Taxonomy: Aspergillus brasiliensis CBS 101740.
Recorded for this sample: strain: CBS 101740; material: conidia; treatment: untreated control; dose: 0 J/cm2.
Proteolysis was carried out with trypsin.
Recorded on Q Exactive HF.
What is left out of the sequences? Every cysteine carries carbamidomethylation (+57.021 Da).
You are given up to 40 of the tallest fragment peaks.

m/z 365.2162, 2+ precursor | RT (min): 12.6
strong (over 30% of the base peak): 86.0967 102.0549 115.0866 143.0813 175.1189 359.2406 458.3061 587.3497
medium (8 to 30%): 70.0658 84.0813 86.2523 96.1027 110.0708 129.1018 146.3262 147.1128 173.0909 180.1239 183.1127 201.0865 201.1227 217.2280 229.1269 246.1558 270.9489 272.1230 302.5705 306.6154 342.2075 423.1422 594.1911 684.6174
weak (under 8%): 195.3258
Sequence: AAEVLAR, probability 98%
Calculated mass: 728.4181 Da | Precursor error: -0.3 ppm | Intensity explained: 72% | Backbone bonds with an ion: 5 of 6 | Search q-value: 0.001 | Organism: Aspergillus brasiliensis | Measured neutral mass: 728.418 Da | Residues whose order the peaks leave open: none
Annotated peaks: imm(L/I) = 86.0967, imm(E) = 102.0549, a2 = 115.0866, b2 = 143.0813, internal AE-28 = 173.0909, y1 = 175.1189, internal AE = 201.0865, y2-17 = 229.1269, y2 = 246.1558, b3 = 272.1230, y3 = 359.2406, y4 = 458.3061, y5 = 587.3497